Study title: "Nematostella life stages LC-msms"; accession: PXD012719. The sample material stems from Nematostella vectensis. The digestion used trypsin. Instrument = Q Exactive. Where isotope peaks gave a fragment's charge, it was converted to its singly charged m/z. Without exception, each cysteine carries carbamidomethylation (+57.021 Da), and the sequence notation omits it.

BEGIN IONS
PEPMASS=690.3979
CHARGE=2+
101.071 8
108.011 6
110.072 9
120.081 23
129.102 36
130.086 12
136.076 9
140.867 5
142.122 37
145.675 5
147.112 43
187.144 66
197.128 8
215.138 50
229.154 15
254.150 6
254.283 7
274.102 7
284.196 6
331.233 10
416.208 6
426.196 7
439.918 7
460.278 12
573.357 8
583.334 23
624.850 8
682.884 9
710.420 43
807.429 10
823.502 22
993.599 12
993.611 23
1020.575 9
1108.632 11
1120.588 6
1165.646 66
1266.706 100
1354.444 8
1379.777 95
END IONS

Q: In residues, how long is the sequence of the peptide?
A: 13 amino acid residues.

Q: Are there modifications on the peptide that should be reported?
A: Modifications to report: none.

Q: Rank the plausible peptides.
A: ITGDGLLHIEALK, probability 99%

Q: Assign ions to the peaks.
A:
y12: 1266.706
parent: 1379.777
a2: 187.144
y11: 1165.646
b2: 215.138
y1: 147.112
y6: 710.420
y1-H2O: 129.102
y9: 993.611
y11++: 583.334
y7: 823.502
y4: 460.278
y1-NH3: 130.086
y10: 1108.632
y3: 331.233
b8: 807.429
imm H: 110.072
y5: 573.357
y12-H2O++: 624.850
b2-H2O: 197.128
b5-H2O: 426.196
int. TGD: 274.102
b11: 1120.588
b3-H2O: 254.150
int. GLL: 284.196

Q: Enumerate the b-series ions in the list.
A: b2, b8 and b11.

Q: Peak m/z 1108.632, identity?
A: That's y10 at m/z 1108.632, in other words the last 10 residues (DGLLHIEALK), charge 1+.